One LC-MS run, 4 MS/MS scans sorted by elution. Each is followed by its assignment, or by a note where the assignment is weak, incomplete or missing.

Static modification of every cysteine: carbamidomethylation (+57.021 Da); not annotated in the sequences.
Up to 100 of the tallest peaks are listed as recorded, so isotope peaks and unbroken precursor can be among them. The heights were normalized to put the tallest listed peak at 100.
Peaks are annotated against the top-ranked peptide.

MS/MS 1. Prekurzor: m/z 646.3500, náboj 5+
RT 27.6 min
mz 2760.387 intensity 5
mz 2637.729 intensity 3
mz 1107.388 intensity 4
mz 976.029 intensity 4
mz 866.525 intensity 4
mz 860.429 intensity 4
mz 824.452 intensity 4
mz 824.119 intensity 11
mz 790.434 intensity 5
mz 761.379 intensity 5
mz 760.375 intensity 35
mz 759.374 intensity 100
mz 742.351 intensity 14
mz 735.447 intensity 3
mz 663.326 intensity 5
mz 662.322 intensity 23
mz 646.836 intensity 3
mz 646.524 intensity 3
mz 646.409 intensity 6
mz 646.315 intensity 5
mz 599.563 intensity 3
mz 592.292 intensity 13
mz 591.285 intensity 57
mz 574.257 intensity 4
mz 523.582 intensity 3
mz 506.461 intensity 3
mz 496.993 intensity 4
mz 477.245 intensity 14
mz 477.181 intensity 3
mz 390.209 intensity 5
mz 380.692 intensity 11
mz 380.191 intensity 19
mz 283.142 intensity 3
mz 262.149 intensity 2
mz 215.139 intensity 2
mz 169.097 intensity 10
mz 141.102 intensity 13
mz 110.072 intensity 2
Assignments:
- 262.149: y2 +SR
- 390.209: y3 +Q
- 477.245: y4 +S
- 591.285: y5 +N
- 662.322: y6 +A
- 759.374: y7 +P
- 380.191: y7++
- 860.429: y8 +T
- 866.525: b8
- 574.257: y5-NH3
- 742.351: y7-NH3
- 141.102: int(PA-CO)
- 169.097: int(PA)
- 215.139: int(LT)
- 283.142: int(PAN)
- 110.072: imm. H
- 380.692: y7++ M+1
- 592.292: y5 M+1
- 663.326: y6 M+1
- 760.375: y7 M+1
- 761.379: y7 M+2
Ranked matches:
1) AAVLRNQIHVKSPPREGSQGELTPANSQSR [0.90]
PTMs: none

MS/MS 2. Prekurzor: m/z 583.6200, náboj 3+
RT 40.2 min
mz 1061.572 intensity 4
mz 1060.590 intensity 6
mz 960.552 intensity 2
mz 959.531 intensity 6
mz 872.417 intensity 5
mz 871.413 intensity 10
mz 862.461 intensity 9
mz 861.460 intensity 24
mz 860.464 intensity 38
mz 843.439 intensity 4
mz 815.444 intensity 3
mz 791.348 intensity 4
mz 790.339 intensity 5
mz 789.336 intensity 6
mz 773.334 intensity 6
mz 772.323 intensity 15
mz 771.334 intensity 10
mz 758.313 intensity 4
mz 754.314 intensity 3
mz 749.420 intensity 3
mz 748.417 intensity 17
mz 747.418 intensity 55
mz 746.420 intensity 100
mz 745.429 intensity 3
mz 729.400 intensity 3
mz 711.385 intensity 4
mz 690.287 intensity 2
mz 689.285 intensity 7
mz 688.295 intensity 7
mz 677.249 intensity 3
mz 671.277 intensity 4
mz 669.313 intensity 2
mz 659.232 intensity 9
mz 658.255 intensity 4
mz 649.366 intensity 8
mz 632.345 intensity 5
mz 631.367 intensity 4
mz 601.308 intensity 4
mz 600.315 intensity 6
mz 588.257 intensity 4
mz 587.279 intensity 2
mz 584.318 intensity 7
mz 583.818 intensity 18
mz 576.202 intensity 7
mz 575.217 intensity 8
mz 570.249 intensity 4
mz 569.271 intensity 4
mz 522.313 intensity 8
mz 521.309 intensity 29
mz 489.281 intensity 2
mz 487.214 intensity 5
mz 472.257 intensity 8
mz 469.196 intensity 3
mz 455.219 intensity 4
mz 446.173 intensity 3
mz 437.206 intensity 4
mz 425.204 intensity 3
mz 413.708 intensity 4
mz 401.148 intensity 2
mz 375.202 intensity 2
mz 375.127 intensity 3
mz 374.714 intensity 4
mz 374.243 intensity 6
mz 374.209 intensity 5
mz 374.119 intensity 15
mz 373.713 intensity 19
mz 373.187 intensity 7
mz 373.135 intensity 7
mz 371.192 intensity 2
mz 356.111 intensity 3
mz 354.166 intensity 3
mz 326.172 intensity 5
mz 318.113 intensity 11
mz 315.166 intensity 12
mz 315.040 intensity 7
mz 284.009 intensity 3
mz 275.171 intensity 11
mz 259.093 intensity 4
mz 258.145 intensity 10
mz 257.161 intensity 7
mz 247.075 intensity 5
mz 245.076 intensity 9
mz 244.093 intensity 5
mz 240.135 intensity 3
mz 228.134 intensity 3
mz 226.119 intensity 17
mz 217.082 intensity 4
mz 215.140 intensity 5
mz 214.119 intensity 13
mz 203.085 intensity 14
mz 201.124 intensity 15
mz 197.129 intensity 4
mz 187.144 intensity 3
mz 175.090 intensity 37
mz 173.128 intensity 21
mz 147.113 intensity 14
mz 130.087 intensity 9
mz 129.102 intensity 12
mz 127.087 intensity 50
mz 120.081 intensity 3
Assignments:
- 147.113: y1 +K
- 275.171: y2 +Q
- 374.243: y3 +V
- 521.309: y4 +F
- 649.366: y5 +Q
- 746.420: y6 +P
- 373.713: y6++
- 860.464: y7 +N
- 959.531: y8 +V
- 1060.590: y9 +T
- 203.085: b2 +AM
- 318.113: b3 +D
- 446.173: b4 +Q
- 575.217: b5 +E
- 688.295: b6 +I
- 789.336: b7 +T
- 129.102: y1-H2O
- 130.087: y1-NH3
- 257.161: y2-H2O
- 258.145: y2-NH3
- 632.345: y5-NH3
- 729.400: y6-NH3
- 843.439: y7-NH3
- 671.277: b6-NH3
- 771.334: b7-H2O
- 772.323: b7-NH3
- 175.090: a2
- 173.128: int(TV-CO)
- 187.144: int(IT-CO)
- 197.129: int(IT-H2O)
- 201.124: int(TV)
- 214.119: int(VN)
- 215.140: int(IT)
- 226.119: int(PQ)
- 228.134: int(VQ)
- 244.093: int(DQ)
- 247.075: int(MD)
- 315.166: int(TVN)
- 371.192: int(QEI)
- 373.135: int(DQE)
- 373.187: int(PQF)
- 375.202: int(QFV)
- 472.257: int(PQFV)
- 600.315: int(PQFVQ)
- 120.081: imm. F
- 522.313: y4 M+1
- 747.418: y6 M+1
- 748.417: y6 M+2
- 749.420: y6 M+3
- 790.339: b7 M+1
- 791.348: b7 M+2
- 861.460: y7 M+1
- 862.461: y7 M+2
Ranked matches:
1) AMDQEITVNPQFVQK isolated at M+1 [0.60]
2) AMDQ(deam)EITVNPQFVQK [0.25]

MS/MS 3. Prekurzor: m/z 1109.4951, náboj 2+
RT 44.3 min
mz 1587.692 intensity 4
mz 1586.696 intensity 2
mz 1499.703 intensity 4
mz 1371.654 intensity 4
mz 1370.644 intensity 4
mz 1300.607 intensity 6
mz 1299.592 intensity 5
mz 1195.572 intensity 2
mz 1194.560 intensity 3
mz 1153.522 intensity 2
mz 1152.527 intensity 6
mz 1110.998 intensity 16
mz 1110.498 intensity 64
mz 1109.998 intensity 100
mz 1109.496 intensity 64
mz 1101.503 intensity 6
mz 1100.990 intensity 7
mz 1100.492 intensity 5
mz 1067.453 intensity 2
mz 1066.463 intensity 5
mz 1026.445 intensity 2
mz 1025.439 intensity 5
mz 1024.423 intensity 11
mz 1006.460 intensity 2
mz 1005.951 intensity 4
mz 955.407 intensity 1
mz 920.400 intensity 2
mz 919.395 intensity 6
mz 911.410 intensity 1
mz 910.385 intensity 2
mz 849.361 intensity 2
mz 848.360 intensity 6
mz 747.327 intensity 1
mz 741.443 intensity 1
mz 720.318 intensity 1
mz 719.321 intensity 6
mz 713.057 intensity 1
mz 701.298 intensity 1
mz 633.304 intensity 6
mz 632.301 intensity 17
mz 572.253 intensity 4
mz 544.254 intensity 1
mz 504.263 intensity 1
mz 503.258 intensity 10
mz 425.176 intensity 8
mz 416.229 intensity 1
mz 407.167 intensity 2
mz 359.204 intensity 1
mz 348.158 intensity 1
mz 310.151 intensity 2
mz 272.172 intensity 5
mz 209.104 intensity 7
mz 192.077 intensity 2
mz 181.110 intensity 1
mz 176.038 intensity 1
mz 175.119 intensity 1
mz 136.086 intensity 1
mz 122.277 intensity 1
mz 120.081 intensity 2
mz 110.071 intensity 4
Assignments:
- 175.119: y1 +R
- 272.172: y2 +P
- 359.204: y3 +S
- 416.229: y4 +G
- 503.258: y5 +S
- 632.301: y6 +E
- 747.327: y7 +D
- 910.385: y8 +Y
- 1024.423: y9 +N
- 1152.527: y10 +K
- 1299.592: y11 +F
- 1370.644: y12 +A
- 209.104: b2 +AH
- 310.151: b3 +T
- 425.176: b4 +D
- 572.253: b5 +F
- 719.321: b6 +F
- 848.360: b7 +E
- 919.395: b8 +A
- 1066.463: b9 +F
- 1194.560: b10 +K
- 1586.696: b13 +NYD
- 407.167: b4-H2O
- 701.298: b6-H2O
- 181.110: a2
- 544.254: a5
- 1100.492: parent-H2O++
- 1100.990: parent-NH3++
- 1109.496: parent++
- 348.158: int(FEA)
- 110.071: imm. H
- 120.081: imm. F
- 504.263: y5 M+1
- 633.304: y6 M+1
- 720.318: b6 M+1
- 849.361: b7 M+1
- 920.400: b8 M+1
- 1109.998: parent++ M+1
- 1110.498: parent++ M+2
- 1110.998: parent++ M+3
- 1153.522: y10 M+1
- 1195.572: b10 M+1
- 1300.607: y11 M+1
- 1371.654: y12 M+1
Ranked matches:
1) AHTDFFEAFKNYDESGSPR [0.99]
PTMs: none

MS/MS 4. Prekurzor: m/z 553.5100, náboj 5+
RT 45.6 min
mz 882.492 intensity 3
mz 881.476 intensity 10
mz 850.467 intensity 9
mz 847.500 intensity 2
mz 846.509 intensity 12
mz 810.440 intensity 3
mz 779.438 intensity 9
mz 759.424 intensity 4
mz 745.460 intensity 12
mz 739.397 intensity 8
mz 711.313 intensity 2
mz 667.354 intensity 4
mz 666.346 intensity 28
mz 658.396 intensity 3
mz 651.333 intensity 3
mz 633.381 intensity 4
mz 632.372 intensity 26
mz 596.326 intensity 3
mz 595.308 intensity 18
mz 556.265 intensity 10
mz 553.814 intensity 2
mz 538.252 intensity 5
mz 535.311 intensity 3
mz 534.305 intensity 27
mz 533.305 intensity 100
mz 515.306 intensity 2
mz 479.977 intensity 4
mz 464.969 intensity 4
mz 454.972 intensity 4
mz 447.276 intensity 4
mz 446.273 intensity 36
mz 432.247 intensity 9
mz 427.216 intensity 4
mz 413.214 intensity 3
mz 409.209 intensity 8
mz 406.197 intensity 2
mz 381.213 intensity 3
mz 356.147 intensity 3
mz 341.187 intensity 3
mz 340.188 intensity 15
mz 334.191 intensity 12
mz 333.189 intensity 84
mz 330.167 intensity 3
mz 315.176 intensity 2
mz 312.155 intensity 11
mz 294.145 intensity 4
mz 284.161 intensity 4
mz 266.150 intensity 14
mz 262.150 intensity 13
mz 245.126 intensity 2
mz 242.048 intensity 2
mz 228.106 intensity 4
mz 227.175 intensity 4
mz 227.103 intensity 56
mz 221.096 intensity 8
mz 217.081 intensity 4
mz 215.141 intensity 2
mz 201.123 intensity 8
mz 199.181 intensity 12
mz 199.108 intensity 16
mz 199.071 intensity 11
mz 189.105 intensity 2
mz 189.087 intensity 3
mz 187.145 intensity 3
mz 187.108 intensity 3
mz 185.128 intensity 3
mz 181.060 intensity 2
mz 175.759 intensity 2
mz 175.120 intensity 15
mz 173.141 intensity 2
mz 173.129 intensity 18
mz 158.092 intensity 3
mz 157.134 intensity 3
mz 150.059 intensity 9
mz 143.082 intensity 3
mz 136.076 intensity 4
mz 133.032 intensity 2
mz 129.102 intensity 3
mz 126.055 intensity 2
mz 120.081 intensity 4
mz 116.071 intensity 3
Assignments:
- 175.120: y1 +R
- 262.150: y2 +S
- 333.189: y3 +A
- 446.273: y4 +L
- 533.305: y5 +S
- 632.372: y6 +V
- 745.460: y7 +I
- 846.509: y8 +T
- 217.081: b2 +ES
- 330.167: b3 +L
- 427.216: b4 +P
- 556.265: b5 +E
- 158.092: y1-NH3
- 245.126: y2-NH3
- 315.176: y3-H2O
- 199.071: b2-H2O
- 312.155: b3-H2O
- 409.209: b4-H2O
- 538.252: b5-H2O
- 651.333: b6-H2O
- 189.087: a2
- 157.134: int(LA-CO)
- 173.129: int(SL-CO)
- 185.128: int(LA)
- 187.108: int(VS)
- 187.145: int(LT-CO)
- 199.108: int(PE-CO)
- 201.123: int(SL)
- 215.141: int(LT)
- 227.103: int(PE)
- 340.188: int(LPE)
- 228.106: int(PE) M+1
- 334.191: y3 M+1
- 447.276: y4 M+1
- 534.305: y5 M+1
- 535.311: y5 M+2
- 633.381: y6 M+1
Ranked matches:
1) ESLPELSTAQQNKLKHLTIVSLASR [0.90]
PTMs: none

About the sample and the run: The analysed material came from Homo sapiens. Proteins were proteolysed with trypsin. The spectra were recorded with HCD fragmentation.